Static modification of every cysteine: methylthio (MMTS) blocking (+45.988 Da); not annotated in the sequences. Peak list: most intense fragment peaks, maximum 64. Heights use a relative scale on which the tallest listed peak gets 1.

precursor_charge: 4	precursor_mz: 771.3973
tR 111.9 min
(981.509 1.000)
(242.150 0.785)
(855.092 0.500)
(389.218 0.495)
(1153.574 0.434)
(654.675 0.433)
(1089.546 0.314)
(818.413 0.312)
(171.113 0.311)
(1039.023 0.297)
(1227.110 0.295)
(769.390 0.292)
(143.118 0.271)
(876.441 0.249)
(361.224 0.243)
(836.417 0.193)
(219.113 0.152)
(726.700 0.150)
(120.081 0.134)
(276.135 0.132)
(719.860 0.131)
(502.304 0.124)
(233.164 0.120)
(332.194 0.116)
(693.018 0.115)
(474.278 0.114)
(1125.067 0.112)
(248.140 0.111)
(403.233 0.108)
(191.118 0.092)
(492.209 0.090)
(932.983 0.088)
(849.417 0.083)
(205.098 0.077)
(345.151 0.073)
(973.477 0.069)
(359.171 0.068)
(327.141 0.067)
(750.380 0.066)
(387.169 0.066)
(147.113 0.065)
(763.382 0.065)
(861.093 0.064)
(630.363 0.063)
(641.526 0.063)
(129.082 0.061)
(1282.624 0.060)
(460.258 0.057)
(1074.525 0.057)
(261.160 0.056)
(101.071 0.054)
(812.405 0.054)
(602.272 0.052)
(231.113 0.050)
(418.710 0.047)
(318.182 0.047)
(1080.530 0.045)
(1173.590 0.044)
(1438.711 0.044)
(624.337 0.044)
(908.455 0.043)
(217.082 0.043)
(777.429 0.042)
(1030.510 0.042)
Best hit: AVAFIQFGATDPIDVVHQVTHPDNTYVK (99%)
PTMs: none; Chemical formula: C141H212N36O42; Mass error: +1.3 ppm; Backbone bonds with an ion: 20 of 27; From protein: Uncharacterized protein (PSON_ATCC_30995.1.T0090031, A0A8S1KQK5); Location: 1280-1307; Measured neutral mass: 3081.560 Da; Order not shown by the fragments: A1-V2, D14-V15, H17-Q18, P22-D23, N24-V27
Assigned peaks:
147.113 y1 +K
624.337 y5
836.417 y7 +PD
418.710 y7²⁺
973.477 y8 +H
1074.525 y9 +T
1173.590 y10 +V
1438.711 y12 +HQ
719.860 y12²⁺
769.390 y13²⁺ +V
876.441 y15²⁺ +DV
932.983 y16²⁺ +I
981.509 y17²⁺ +P
654.675 y17³⁺
1039.023 y18²⁺ +D
693.018 y18³⁺
1089.546 y19²⁺ +T
726.700 y19³⁺
1125.067 y20²⁺ +A
750.380 y20³⁺
1153.574 y21²⁺ +G
1227.110 y22²⁺ +F
818.413 y22³⁺
861.093 y23³⁺ +Q
171.113 b2 +AV
242.150 b3 +A
389.218 b4 +F
502.304 b5 +I
630.363 b6 +Q
777.429 b7 +F
1030.510 y18-NH3²⁺
1282.624 y23-NH3²⁺
143.118 a2
361.224 a4
191.118 int(AF-CO)
205.098 int(FG)
217.082 int(TD)
219.113 int(AF)
233.164 int(FI-CO)
248.140 int(QF-CO)
261.160 int(FI)
276.135 int(QF)
318.182 int(VAF)
460.258 int(AFIQ)
101.071 imm Q
120.081 imm F

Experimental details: The sample material stems from Paramecium triaurelia. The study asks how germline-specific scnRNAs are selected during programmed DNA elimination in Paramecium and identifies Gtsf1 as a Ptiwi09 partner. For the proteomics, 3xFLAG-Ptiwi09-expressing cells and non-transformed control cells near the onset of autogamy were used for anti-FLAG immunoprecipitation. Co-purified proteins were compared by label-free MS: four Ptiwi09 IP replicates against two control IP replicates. Protein cleavage by trypsin. Data acquired on LTQ Orbitrap Elite.